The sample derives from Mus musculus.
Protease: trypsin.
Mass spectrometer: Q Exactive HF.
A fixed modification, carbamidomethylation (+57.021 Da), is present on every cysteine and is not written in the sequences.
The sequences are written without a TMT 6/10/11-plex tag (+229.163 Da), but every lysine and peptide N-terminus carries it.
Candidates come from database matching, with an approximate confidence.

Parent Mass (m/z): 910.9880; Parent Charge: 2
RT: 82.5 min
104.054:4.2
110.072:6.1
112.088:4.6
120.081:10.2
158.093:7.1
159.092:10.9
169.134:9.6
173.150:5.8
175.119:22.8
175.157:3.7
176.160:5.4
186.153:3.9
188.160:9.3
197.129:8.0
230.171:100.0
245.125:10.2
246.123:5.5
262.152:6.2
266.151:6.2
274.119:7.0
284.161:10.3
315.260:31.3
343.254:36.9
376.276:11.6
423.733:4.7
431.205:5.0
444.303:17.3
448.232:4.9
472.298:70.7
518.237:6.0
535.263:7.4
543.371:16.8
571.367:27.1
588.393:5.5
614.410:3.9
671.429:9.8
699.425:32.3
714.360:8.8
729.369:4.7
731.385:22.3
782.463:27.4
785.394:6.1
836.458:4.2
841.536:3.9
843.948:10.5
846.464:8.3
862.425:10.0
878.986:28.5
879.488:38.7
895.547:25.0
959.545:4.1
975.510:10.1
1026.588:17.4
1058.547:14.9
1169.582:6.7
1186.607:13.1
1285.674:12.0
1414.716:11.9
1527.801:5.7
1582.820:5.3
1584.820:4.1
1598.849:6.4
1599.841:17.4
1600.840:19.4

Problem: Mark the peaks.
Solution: [(175.12, "y1 +R"), (262.15, "y2 +S"), (448.23, "y3 +W"), (535.26, "y4 +S"), (731.39, "y6 +PV"), (862.43, "y7 +M"), (975.51, "y8 +L"), (343.25, "b1 +L"), (472.30, "b2 +E"), (571.37, "b3 +V"), (699.43, "b4 +Q"), (846.46, "b5 +M[Oxidation]"), (959.55, "b6 +L"), (158.09, "y1-NH3"), (245.13, "y2-NH3"), (431.21, "y3-NH3"), (518.24, "y4-NH3"), (714.36, "y6-NH3"), (1058.55, "y9-CH4SO"), (1186.61, "y10-CH4SO"), (1285.67, "y11-CH4SO"), (1414.72, "y12-CH4SO"), (782.46, "b5-CH4SO"), (895.55, "b6-CH4SO"), (1026.59, "b7-CH4SO"), (315.26, "a1"), (444.30, "a2"), (543.37, "a3"), (671.43, "a4"), (878.99, "p-CH4SO^2"), (169.13, "internal-PV-CO"), (197.13, "internal-PV"), (246.12, "internal-SW-CO"), (266.15, "internal-PVS-H2O"), (274.12, "internal-SW"), (284.16, "internal-PVS"), (104.05, "imm M"), (112.09, "imm R-NH3"), (159.09, "imm W"), (230.17, "tag ion"), (879.49, "p-CH4SO^2 isotope")]

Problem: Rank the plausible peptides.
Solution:
  LEVQM[Oxidation]LMPVSWSR, 99%